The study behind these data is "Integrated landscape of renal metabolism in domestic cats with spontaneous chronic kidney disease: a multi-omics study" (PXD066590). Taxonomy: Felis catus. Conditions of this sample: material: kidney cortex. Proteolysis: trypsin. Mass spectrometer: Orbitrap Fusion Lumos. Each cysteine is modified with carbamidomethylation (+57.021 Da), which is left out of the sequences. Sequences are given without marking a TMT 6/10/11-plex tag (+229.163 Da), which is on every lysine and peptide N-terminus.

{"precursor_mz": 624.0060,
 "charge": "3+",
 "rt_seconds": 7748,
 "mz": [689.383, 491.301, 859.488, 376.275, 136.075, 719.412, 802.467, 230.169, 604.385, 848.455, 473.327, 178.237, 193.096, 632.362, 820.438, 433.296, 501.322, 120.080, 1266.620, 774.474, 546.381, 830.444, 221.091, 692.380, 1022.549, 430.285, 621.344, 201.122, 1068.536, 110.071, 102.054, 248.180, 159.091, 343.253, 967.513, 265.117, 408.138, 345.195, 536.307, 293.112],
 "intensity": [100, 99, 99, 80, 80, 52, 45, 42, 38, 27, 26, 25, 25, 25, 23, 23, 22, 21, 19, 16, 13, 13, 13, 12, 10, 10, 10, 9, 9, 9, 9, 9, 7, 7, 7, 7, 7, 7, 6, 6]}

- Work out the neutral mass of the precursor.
  It is 1868.996 Da, since (m/z − 1.00728) × 3 gives that value.

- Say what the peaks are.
  102.05  imm E
136.08  imm Y
193.10  GY-CO internal
221.09  GY internal
230.17  cleaved tag
265.12  YE-CO internal
293.11  YE internal
343.25  b1
376.28  y1
408.14  YED internal
430.29  b2
473.33  a3
491.30  y2
501.32  b3
604.39  y3
632.36  b4
689.38  b5
719.41  y4
774.47  a6
802.47  b6
830.44  y5-H2O
848.46  y5
859.49  b7
1022.55  b8
1068.54  y7
1266.62  b10

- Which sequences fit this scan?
  LSAMGLGYEDIDK 99%